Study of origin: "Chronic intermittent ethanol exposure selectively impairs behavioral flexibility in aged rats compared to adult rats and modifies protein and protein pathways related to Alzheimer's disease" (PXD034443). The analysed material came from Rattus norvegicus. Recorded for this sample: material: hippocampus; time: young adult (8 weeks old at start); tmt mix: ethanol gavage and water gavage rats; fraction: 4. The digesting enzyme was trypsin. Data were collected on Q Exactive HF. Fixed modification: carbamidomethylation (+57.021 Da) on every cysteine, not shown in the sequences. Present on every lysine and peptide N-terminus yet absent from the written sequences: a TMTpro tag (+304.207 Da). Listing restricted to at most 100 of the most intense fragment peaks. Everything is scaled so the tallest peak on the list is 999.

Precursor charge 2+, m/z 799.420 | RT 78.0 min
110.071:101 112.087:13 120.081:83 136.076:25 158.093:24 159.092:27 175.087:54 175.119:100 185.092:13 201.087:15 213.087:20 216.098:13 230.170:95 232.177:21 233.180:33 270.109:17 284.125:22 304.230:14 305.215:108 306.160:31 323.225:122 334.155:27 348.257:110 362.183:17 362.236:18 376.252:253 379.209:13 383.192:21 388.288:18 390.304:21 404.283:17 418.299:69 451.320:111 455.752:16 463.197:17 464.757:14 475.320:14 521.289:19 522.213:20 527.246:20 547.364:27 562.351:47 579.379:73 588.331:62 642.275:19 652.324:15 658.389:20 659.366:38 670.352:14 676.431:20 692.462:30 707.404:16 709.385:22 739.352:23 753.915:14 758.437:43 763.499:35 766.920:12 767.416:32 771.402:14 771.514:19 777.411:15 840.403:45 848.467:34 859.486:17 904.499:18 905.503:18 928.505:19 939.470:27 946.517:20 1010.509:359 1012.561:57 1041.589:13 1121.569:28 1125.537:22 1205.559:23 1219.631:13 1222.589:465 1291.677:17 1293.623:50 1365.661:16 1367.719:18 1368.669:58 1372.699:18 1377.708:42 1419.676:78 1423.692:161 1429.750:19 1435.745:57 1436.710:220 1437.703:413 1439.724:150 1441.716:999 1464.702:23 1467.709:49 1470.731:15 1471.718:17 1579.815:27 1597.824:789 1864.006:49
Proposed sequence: APDAVTSLCFGR - almost certain
Mods: only the fixed ones; Elemental formula: C63[13C]7H113N17[15N]2O21S; Calculated mass: 1596.8255 Da; Intensity explained: 41%; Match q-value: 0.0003; From protein: BBSome complex member BBS1 (Bbs1, A6HZ05)
Matched peaks: 175.119 -> y1+; 379.209 -> y3+; 652.324 -> y5+; 739.352 -> y6+; 840.403 -> y7+; 939.470 -> y8+; 1010.509 -> y9+; 1125.537 -> y10+; 1222.589 -> y11+; 376.252 -> b1+; 588.331 -> b3+; 659.366 -> b4+; 758.437 -> b5+; 859.486 -> b6+; 946.517 -> b7+; 1219.631 -> b9+; 158.093 -> y1-NH3+; 362.183 -> y3-NH3+; 522.213 -> y4-NH3+; 1205.559 -> y11-NH3+; 928.505 -> b7-H2O+; 1041.589 -> b8-H2O+; 348.257 -> a1+; 1597.824 -> prec+; 284.125 -> PDA internal; 383.192 -> PDAV internal; 112.087 -> R-NH3 immonium; 120.081 -> F immonium; 305.215 -> intact tag